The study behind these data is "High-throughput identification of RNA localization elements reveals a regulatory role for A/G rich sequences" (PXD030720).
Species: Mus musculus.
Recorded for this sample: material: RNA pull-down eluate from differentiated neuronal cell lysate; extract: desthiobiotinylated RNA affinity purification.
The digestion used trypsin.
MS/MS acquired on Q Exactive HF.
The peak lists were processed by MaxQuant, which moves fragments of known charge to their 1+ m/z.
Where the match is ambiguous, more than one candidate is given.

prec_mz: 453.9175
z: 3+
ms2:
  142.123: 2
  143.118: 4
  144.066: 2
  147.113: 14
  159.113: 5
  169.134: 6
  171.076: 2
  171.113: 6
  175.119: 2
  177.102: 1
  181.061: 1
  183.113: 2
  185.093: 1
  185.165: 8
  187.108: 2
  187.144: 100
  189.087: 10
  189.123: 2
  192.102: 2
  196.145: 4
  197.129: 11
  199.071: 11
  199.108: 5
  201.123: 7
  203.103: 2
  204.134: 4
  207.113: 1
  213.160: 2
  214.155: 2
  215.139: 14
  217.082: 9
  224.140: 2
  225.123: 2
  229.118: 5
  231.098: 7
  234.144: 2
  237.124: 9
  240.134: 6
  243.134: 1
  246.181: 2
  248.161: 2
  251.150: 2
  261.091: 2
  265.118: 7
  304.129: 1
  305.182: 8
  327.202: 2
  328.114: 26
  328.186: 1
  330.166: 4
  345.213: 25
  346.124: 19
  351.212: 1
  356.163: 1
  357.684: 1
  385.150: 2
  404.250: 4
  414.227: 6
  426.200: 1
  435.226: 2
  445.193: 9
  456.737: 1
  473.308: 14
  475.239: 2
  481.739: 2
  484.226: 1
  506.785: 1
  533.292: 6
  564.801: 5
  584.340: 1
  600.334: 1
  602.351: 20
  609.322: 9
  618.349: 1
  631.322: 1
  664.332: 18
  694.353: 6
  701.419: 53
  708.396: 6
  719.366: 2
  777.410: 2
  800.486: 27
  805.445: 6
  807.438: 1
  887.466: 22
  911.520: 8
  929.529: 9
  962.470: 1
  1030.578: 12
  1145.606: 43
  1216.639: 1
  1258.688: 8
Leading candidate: TLDTEVVEKPTK [high]
Modifications: none
Chemical formula: C59H102N14O22
Mass error: +1.0 ppm
Intensity explained: 70%
Bonds covered: 11 of 11
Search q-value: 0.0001
Protein match: Negative elongation factor A (Nelfa, Q8BG30)
Taxon: Mus musculus
Order not fixed by the main ion series: none
Matched peaks: y1+ 147.113 | internal PT-CO 171.113 | a2+ 187.144 | internal DT-CO 189.087 | b2-H2O+ 197.129 | internal DT-H2O 199.071 | internal PT 199.108 | internal LD-CO 201.123 | internal TE-CO 203.103 | b2+ 215.139 | internal DT 217.082 | internal LD 229.118 | internal TE 231.098 | y2+ 248.161 | y3-H2O+ 327.202 | internal DTE-H2O 328.114 | y3-NH3+ 328.186 | b3+ 330.166 | y3+ 345.213 | internal DTE 346.124 | y6++ 351.212 | internal DTEV 445.193 | y4+ 473.308 | y9-H2O++ 506.785 | y5-H2O+ 584.340 | y5+ 602.351 | y6+ 701.419 | y7+ 800.486 | y8-H2O+ 911.520 | y8+ 929.529 | y9+ 1030.578 | y10+ 1145.606 | y11+ 1258.688